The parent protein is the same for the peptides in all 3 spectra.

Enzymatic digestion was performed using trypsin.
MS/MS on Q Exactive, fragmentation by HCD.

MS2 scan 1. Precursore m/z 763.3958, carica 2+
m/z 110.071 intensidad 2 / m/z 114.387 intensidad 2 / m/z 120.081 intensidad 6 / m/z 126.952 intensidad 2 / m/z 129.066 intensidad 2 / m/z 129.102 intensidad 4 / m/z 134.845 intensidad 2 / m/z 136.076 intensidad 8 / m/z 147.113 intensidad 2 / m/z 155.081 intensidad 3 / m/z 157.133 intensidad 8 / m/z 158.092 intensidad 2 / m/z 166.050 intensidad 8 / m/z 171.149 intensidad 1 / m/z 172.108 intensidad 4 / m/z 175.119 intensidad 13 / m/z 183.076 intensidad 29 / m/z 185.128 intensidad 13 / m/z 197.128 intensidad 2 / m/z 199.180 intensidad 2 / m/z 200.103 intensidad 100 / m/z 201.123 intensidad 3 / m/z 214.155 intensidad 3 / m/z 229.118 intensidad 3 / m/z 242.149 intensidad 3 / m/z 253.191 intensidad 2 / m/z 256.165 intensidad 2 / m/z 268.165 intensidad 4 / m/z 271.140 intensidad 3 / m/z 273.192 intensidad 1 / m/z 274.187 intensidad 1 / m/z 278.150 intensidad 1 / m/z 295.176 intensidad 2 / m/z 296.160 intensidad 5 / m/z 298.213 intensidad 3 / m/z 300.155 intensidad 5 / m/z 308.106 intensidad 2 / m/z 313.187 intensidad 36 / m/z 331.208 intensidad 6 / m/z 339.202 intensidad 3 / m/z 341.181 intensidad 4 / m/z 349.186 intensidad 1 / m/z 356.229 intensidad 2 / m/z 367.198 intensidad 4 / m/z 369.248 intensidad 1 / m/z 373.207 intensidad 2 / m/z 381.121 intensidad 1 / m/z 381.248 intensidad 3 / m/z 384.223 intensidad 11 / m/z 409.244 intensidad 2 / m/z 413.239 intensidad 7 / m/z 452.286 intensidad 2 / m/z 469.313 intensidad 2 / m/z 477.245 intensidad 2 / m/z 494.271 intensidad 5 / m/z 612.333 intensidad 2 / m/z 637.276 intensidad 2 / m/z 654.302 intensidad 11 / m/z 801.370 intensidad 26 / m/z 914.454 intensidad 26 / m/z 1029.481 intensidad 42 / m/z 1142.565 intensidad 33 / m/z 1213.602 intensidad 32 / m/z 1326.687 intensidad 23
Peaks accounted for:
- b2, 200.10
- y8, 1029.48
- b3, 313.19
- y9, 1142.57
- y10, 1213.60
- b2-NH3, 183.08
- y6, 801.37
- y7, 914.45
- y11, 1326.69
- internal LA, 185.13
- y1, 175.12
- b4, 384.22
- y5, 654.30
- imm(Y), 136.08
- internal LA-CO, 157.13
- internal LALD, 413.24
- y3, 331.21
- imm(F), 120.08
- y4, 494.27
- b3-NH3, 296.16
- internal ALD, 300.16
- b4-NH3, 367.20
- a2, 172.11
- internal QL, 242.15
- internal LD, 229.12
- internal LAL, 298.21
- internal LD-CO, 201.12
- internal QL-CO, 214.16
- b3-H2O, 295.18
- a4, 356.23
- b6, 612.33
- y1-NH3, 158.09
- y5-NH3, 637.28
- internal FC[Carbamidomethyl], 308.11
- y4-NH3, 477.25
- y2, 274.19
- internal C[Carbamidomethyl]YG, 381.12
Candidates:
* AQLALDIFC[Carbamidomethyl]YGVR (prob. 0.99)

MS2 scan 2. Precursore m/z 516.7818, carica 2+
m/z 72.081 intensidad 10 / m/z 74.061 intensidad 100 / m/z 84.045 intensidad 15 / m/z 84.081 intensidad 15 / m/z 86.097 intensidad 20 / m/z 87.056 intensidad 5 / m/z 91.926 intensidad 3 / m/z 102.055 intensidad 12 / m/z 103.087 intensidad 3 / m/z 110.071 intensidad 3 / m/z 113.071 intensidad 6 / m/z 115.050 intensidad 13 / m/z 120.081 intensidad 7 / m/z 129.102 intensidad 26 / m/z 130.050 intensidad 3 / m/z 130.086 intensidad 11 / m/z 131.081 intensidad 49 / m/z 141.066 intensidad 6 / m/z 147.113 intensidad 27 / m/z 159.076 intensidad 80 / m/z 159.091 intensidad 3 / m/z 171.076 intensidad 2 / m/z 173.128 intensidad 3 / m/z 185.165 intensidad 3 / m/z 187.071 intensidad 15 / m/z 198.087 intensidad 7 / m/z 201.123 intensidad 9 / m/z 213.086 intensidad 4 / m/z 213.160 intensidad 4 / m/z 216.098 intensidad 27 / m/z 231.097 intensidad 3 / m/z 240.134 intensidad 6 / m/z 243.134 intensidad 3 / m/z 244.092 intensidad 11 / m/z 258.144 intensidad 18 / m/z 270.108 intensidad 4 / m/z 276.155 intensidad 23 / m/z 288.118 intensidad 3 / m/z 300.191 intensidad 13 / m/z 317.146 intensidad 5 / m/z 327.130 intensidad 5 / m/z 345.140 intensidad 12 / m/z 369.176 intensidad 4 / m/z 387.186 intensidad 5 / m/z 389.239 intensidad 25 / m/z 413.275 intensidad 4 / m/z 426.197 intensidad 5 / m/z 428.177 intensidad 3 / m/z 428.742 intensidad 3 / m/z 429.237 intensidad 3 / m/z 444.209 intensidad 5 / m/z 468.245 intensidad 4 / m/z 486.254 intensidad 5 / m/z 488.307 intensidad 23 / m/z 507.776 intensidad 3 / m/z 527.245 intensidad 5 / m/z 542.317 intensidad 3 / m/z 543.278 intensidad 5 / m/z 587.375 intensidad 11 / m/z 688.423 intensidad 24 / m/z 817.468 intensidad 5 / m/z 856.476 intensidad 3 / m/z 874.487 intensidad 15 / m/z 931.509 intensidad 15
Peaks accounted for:
- a1, 74.06
- b2, 159.08
- a2, 131.08
- y1, 147.11
- b3, 216.10
- y1-H2O, 129.10
- y3, 389.24
- y6, 688.42
- y4, 488.31
- y2, 276.16
- imm(L/I), 86.10
- y2-H2O, 258.14
- internal GE, 187.07
- imm(K-NH3), 84.08
- y8, 874.49
- imm(E-H2O), 84.05
- y9, 931.51
- internal TVV, 300.19
- internal GG, 115.05
- imm(E), 102.06
- b4, 345.14
- internal GGE, 244.09
- y5, 587.38
- y1-NH3, 130.09
- imm(V), 72.08
- internal TV, 201.12
- b3-H2O, 198.09
- b2-H2O, 141.07
- a4, 317.15
- b4-H2O, 327.13
- internal GG-CO, 87.06
- internal GETV, 387.19
- y7, 817.47
- b6-H2O, 527.25
- internal VI, 213.16
- internal GET-H2O, 270.11
- internal TVVI, 413.28
- internal ET-H2O, 213.09
- internal GET, 288.12
- y8-NH3²⁺, 429.24
- y8-H2O²⁺, 428.74
- internal ET, 231.10
- internal VI-CO, 185.17
- internal TV-CO, 173.13
- internal IE, 243.13
- precursor-H2O²⁺, 507.78
- y8-H2O, 856.48
- b5-H2O, 428.18
Candidates:
* TGGETVVIEK (prob. 0.99)

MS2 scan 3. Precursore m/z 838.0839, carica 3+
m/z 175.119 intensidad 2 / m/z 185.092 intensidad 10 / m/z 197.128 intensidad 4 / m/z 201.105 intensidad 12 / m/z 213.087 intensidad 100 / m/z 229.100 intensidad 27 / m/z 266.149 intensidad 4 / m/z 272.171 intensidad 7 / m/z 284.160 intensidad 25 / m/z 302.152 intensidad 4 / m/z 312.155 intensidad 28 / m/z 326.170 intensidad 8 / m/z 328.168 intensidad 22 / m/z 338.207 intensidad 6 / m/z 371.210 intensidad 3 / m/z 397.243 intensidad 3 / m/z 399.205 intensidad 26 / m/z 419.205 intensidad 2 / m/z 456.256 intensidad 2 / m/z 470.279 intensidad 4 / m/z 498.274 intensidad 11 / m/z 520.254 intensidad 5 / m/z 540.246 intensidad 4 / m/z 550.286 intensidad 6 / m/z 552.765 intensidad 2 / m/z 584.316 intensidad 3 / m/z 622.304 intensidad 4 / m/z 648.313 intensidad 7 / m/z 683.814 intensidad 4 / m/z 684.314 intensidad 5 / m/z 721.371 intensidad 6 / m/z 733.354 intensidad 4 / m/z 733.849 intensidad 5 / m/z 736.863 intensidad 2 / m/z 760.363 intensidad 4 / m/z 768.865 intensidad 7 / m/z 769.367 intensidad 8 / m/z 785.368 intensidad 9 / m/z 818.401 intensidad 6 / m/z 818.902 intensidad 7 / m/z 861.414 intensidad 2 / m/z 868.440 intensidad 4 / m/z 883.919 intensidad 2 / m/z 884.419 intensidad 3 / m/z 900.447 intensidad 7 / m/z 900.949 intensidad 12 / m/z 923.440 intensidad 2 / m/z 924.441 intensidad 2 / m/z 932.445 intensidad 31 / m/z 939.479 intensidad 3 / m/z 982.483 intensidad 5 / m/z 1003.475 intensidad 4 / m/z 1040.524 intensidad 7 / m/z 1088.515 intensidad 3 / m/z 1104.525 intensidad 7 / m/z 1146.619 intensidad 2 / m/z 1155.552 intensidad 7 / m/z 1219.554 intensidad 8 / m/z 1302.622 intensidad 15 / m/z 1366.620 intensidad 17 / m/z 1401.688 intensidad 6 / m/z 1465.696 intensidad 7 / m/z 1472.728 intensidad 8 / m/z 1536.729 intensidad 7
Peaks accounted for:
- y7, 932.45
- internal PDV, 312.16
- internal PMVA, 399.21
- internal VPM, 328.17
- y11, 1366.62
- y11-CH4SO, 1302.62
- internal PMVAV, 498.27
- y6, 785.37
- y10, 1219.55
- y13²⁺ iso1, 769.37
- internal LPD, 326.17
- y13-CH4SO, 1472.73
- y13²⁺, 768.87
- y12, 1465.70
- y14²⁺ iso1, 818.90
- y9, 1104.53
- y9-CH4SO, 1040.52
- y13, 1536.73
- y10-CH4SO, 1155.55
- y2, 272.17
- y5, 648.31
- y14²⁺, 818.40
- b3, 338.21
- b5, 550.29
- y12-CH4SO, 1401.69
- y6-CH4SO, 721.37
- y4, 520.25
- y12²⁺ iso1, 733.85
- y11²⁺ iso1, 684.31
- y8, 1003.48
- y7-CH4SO, 868.44
- internal MVA, 302.15
- a2, 197.13
- y12²⁺, 733.35
- y11²⁺, 683.81
- internal PDVPM, 540.25
- y15²⁺ iso1, 884.42
- y8-CH4SO, 939.48
- y5-CH4SO, 584.32
- y15²⁺, 883.92
- y16-H2O²⁺, 923.44
- y13-CH4SO²⁺, 736.86
- y3, 419.21
- b11, 1146.62
- y4-CH4SO, 456.26
- y1, 175.12
- y9²⁺, 552.77
Candidates:
* [Gln->pyro-Glu]-QILPDVPMVAVFDTAFHQTM[Oxidation]PR (prob. 0.99)

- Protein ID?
  Acetate kinase (ackA, O52594, Acetivibrio thermocellus).

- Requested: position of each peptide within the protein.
  TGGETVVIEK (46-55), QILPDVPMVAVFDTAFHQTMPR (136-157), AQLALDIFCYGVR (298-310).

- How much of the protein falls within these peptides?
  Coverage = 45/399 residues = 11%.